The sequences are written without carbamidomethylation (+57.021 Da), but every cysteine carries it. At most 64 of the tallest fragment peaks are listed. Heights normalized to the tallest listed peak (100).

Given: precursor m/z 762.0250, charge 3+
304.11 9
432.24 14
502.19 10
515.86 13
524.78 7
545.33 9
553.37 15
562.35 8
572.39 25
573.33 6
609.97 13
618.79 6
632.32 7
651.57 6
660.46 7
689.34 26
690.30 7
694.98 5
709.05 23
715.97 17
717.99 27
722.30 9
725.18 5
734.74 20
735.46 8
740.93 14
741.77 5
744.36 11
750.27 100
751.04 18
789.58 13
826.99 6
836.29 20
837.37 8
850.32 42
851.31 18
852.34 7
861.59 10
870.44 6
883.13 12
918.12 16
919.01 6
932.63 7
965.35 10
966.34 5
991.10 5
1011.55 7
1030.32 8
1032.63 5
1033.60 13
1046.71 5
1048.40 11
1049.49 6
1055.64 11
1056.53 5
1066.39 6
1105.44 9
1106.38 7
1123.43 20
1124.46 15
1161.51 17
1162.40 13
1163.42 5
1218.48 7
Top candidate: M(+15.99)PSAVGYQPTLGTEM(+15.99)GSLQER
Confidence in the match: high
Mods: oxidation on M1 and oxidation on M15 | Molecular formula: C95H154N26O35S2 | Precursor error: +0.9 ppm | Explained intensity: 58% | Cleavages seen: 14 of 20 | Stretches of unproven order: M1-V5, G6-Y7, P9-T10
Fragment annotation:
850.32	b8
717.99	y13++
689.34	y6
572.39	b11-H2O++
1123.43	y10
836.29	y7
851.31	b8 13C
715.97	b14-H2O++
1161.51	b11
918.12	b18-H2O++
1124.46	y10 13C
553.37	y10-H2O++
432.24	y3
609.97	b12++ or y11-H2O++
515.86	b10-H2O++
1162.40	b11 13C
1048.40	b10
1055.64	b20++
502.19	b5
965.35	y8
722.30	b7
545.33	y4
1105.44	y10-H2O
304.11	y2
562.35	y10++
837.37	y7 13C
632.32	y5
1011.55	y19-H2O++
690.30	y6 13C
1218.48	b12
826.99	b16++
618.79	y11++
870.44	b17++
1066.39	y9
966.34	y8 13C
991.10	b19++

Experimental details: Sample origin: Ceratopteris richardii. Experimental condition: run type: fraction series; material: frond extract; extract: native extract, size exclusion chromatography. The peptides result from digestion with trypsin. Instrument | Orbitrap Fusion. Expect fragment mass errors of up to 0.5 m/z.